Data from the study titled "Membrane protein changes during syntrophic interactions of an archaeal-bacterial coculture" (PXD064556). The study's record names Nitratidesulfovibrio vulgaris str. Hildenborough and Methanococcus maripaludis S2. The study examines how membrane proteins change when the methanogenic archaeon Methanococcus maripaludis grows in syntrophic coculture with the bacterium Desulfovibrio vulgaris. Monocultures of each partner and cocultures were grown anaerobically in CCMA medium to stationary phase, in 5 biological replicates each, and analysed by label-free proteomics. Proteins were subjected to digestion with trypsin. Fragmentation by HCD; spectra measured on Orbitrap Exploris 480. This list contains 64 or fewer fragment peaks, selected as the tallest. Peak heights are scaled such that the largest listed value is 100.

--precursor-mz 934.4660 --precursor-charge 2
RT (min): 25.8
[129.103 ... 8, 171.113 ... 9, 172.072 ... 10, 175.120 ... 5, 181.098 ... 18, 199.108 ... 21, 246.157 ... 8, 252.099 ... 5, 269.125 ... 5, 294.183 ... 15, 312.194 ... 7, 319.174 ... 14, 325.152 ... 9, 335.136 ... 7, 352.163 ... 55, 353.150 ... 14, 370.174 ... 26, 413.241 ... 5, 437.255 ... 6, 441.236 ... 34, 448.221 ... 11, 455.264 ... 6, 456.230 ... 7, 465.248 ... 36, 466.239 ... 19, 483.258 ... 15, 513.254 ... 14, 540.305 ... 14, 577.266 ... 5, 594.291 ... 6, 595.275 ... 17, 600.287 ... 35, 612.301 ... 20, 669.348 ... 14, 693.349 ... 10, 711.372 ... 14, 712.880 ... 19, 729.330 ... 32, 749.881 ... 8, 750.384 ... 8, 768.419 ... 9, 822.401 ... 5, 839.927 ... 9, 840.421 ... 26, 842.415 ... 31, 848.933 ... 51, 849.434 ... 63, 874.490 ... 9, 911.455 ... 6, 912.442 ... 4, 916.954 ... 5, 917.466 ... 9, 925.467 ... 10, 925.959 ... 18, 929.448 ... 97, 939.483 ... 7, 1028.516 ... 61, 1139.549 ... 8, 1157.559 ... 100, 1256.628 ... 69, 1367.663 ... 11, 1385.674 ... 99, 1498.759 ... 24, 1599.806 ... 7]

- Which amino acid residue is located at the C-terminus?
  R, that is, arginine.

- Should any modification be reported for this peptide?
  No.

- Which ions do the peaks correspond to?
  y11 = 1157.559, y13 = 1385.674, y9 = 929.448, y12 = 1256.628, y16^2+ isotope = 849.434, y10 = 1028.516, b4-H2O = 352.163, y16^2+ = 848.933, b5-H2O = 465.248, y6 = 600.287, int PTIE = 441.236, y7 = 729.330, y8 = 842.415, b8 = 840.421, b4 = 370.174, y14 = 1498.759, int PT = 199.108, b6 = 612.301, precursor-NH3^2+ = 925.959, int PT-H2O = 181.098, b6-NH3 = 595.275, b5 = 483.258, int PTI-H2O = 294.183, int PTIEVE = 669.348, y3 = 319.174, int PTIEV = 540.305, b4-NH3 = 353.150, b7 = 711.372, y5 = 513.254, y13-H2O = 1367.663, precursor-H2O^2+ = 925.467, b2 = 172.072, y16-H2O^2+ = 839.927, int PT-CO = 171.113, y11-H2O = 1139.549, y14^2+ isotope = 750.384, y14^2+ = 749.881, y15 = 1599.806, b9 = 939.483, int PTI = 312.194, y4 = 456.230, b6-H2O = 594.291, a5 = 455.264, b8-H2O = 822.401, b3-NH3 = 252.099, b3 = 269.125, y1 = 175.120

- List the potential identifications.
  GNPTIEVEVSLESGHSGR - firm, 99%

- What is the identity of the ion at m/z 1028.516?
  m/z 1028.516: y10, the last 10 residues (VSLESGHSGR), charge 1+.